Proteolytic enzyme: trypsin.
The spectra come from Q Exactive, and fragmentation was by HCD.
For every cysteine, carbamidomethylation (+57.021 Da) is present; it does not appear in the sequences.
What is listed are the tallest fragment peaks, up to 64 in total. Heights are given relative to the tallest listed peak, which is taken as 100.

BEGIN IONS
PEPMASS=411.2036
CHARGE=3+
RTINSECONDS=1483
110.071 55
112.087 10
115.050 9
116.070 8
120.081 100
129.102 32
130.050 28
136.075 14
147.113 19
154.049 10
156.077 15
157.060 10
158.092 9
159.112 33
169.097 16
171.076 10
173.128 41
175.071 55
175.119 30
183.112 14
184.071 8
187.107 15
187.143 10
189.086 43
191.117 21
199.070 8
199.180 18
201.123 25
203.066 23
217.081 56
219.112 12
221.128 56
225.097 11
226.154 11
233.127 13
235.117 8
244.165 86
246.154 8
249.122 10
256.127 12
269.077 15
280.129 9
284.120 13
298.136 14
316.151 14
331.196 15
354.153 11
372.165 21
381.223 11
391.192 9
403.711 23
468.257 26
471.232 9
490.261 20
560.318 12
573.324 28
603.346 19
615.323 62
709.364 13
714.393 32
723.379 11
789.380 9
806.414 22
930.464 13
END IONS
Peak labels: y1 = 147.113; y2 = 244.165; y3 = 381.223; y3++ = 191.117; y4 = 468.257; y5 = 615.323; y6 = 714.393; y8 = 930.464; b2 = 203.066; y1-H2O = 129.102; y2-H2O = 226.154; b3-H2O = 284.120; a2 = 175.071; internal VSE = 316.151; internal FSH-H2O = 354.153; internal FSH = 372.165; internal VFSH = 471.232; immonium H = 110.071; immonium F = 120.081
Peptide call: DSVSEVFSHPK
Chance of being right: 99%
PTMs: none; Backbone bonds with an ion: 8 of 10; Residues whose order the peaks leave open: D1-S2, S4-E5